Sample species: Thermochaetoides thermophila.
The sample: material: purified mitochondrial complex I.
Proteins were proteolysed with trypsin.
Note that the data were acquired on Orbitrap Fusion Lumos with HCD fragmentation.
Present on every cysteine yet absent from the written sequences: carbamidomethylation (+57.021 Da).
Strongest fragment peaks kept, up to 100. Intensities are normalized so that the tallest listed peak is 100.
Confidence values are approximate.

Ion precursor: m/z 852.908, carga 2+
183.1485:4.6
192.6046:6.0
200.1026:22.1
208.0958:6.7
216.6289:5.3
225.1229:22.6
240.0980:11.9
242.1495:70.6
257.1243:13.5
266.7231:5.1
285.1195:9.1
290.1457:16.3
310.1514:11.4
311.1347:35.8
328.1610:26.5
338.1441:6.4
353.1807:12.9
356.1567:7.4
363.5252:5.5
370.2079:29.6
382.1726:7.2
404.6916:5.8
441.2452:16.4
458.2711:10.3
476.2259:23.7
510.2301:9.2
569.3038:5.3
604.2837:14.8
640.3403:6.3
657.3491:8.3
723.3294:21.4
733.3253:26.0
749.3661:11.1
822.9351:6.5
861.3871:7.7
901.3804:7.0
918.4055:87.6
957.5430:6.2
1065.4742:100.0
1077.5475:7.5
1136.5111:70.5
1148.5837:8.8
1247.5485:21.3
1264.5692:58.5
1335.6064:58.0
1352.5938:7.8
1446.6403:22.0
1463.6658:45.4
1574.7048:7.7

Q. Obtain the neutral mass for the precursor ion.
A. 1703.801 Da. Working: subtract the proton mass 1.00728 from the m/z, then multiply by 2.

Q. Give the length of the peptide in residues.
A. 14 residues in total.

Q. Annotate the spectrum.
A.
200.1026: internal QA
225.1229: b2-NH3
242.1495: b2
257.1243: internal QQ
290.1457: y2
328.1610: internal QQA
353.1807: b3-NH3
370.2079: b3
441.2452: b4
476.2259: y3
569.3038: b5
604.2837: y4
640.3403: b6
723.3294: y12-H2O++
733.3253: y5
861.3871: y6
901.3804: y7-NH3
918.4055: y7
1065.4742: y8
1136.5111: y9
1247.5485: y10-NH3
1264.5692: y10
1335.6064: y11
1446.6403: y12-NH3
1463.6658: y12
1574.7048: y13-NH3

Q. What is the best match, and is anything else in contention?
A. LQQAQAFGQEQWDR - 99%

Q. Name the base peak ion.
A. Ion y8 is the peak at m/z 1065.4742: the last 8 residues (FGQEQWDR), charge 1+.

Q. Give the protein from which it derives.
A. Uncharacterized protein (CTHT_0040070, G0S8R5, Chaetomium thermophilum), residues 141 to 154.

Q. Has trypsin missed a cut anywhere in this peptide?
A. No missed cleavages.